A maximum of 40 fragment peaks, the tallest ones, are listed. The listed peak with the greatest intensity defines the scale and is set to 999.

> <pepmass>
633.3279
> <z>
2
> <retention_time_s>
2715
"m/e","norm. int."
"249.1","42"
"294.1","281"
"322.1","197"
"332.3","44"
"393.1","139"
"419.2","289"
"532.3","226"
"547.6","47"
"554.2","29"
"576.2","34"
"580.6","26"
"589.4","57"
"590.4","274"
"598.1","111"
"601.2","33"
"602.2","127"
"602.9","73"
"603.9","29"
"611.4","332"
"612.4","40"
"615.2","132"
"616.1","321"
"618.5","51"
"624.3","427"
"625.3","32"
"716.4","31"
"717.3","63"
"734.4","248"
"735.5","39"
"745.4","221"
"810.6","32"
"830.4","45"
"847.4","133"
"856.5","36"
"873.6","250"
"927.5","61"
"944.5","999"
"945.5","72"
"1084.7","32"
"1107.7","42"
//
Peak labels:
| m/z | ion |
|---|---|
| 332.3 | y3+ +NAK |
| 419.2 | y4+ +S |
| 532.3 | y5+ +I |
| 745.4 | y7+ +NV |
| 873.6 | y8+ +Q |
| 944.5 | y9+ +A |
| 1107.7 | y10+ +Y |
| 554.2 | y10++ |
| 322.1 | b2+ +[Carbamidomethyl]-TY |
| 393.1 | b3+ +A |
| 734.4 | b6+ +QNV |
| 847.4 | b7+ +I |
| 856.5 | y8-NH3+ |
| 927.5 | y9-NH3+ |
| 716.4 | b6-H2O+ |
| 717.3 | b6-NH3+ |
| 830.4 | b7-NH3+ |
| 294.1 | a2+ |
| 624.3 | parent-H2O++ |
| 735.5 | b6+ isotope |
| 945.5 | y9+ isotope |
Ranking:
1. [Carbamidomethyl]-TYAQNVISNAK, probability 0.70
Observed mass: 1264.641 Da

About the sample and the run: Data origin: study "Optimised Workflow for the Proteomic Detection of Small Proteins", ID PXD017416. Taxonomy: Bacillus subtilis subsp. subtilis str. 168. Experimental condition: strain: 168 trp+; material: cells; extract: Lys-C digest; method: LTQ Orbitrap Elite, CID. For these spectra the fragmentation method was CID. Fragment tolerance: 0.5 m/z.